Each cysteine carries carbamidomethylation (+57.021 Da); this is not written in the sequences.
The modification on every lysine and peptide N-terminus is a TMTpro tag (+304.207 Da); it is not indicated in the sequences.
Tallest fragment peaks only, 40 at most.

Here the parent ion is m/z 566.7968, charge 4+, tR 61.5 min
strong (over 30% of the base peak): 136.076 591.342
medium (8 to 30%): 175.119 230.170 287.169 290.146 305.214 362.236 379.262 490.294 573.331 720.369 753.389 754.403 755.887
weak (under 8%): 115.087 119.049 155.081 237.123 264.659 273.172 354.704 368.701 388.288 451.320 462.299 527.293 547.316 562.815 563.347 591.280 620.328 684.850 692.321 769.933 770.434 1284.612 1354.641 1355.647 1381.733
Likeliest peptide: GQTYAAEDKTSVDDR
Assignment confidence: 0.99
Formula: C83[13C]14H156N22[15N]4O35
Precursor mass error: +0.2 ppm
Intensity explained: 72%
Protein's organism: Homo sapiens
Measured neutral mass: 2263.158 Da
Fragment ions:
136.076	immonium Y
175.119	y1
290.146	y2
305.214	whole tag
362.236	b1
462.299	a2
490.294	b2
562.815	y7++
563.347	a3
573.331	b3-H2O
591.342	b3
620.328	y8++
684.850	y9++
692.321	y6
720.369	y10++
754.403	b4
755.887	y11++

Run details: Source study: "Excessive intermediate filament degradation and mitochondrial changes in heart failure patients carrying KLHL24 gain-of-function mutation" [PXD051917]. The sample was obtained from Homo sapiens. Protease for the digest: trypsin. Fragmentation was carried out by HCD, with Orbitrap Exploris 480 as the instrument.